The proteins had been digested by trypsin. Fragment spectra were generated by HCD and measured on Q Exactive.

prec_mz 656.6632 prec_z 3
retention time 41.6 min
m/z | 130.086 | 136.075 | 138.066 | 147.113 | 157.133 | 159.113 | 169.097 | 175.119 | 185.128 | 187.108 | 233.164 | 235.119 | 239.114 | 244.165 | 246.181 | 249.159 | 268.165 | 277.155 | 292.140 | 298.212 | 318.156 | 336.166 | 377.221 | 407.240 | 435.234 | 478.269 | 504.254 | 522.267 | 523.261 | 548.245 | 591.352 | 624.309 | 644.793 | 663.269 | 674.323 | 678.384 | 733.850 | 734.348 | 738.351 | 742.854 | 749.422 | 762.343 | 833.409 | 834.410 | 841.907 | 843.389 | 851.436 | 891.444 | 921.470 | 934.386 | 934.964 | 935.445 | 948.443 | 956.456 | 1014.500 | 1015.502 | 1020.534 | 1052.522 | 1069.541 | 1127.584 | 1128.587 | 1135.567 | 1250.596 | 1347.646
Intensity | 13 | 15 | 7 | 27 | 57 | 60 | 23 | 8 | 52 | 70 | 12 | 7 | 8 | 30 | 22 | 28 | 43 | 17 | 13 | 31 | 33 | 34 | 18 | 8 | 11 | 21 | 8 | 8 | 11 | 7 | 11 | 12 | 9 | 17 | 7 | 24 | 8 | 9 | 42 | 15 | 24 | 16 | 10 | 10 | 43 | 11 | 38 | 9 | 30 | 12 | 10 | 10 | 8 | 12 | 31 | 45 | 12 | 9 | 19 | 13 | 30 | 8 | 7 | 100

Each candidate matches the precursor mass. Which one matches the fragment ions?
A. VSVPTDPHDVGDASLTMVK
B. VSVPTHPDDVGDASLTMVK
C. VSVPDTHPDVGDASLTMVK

B
A count of matched b and y ions gives 17 for A, 20 for B and 16 for C.

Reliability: almost certain
Fragment ions: 130.09 -> y1-NH3; 147.11 -> y1; 159.11 -> a2; 169.10 -> b2-H2O; 187.11 -> b2; 235.12 -> internal-HP; 239.11 -> internal-TH; 246.18 -> y2; 268.17 -> b3-H2O; 318.16 -> internal-PTH-H2O; 336.17 -> internal-PTH; 377.22 -> y3; 435.23 -> internal-VPTH; 478.27 -> y4; 548.25 -> internal-PTHPD; 591.35 -> y5; 663.27 -> internal-PTHPDD; 674.32 -> y13++; 678.38 -> y6; 733.85 -> y14-H2O++; 734.35 -> y14-NH3++; 742.85 -> y14++; 749.42 -> y7; 833.41 -> b8; 834.41 -> b8 M+1; 841.91 -> y16++; 891.44 -> y17++; 921.47 -> y9; 934.96 -> y18++; 948.44 -> b9; 1020.53 -> y10; 1135.57 -> y11; 1250.60 -> y12; 1347.65 -> y13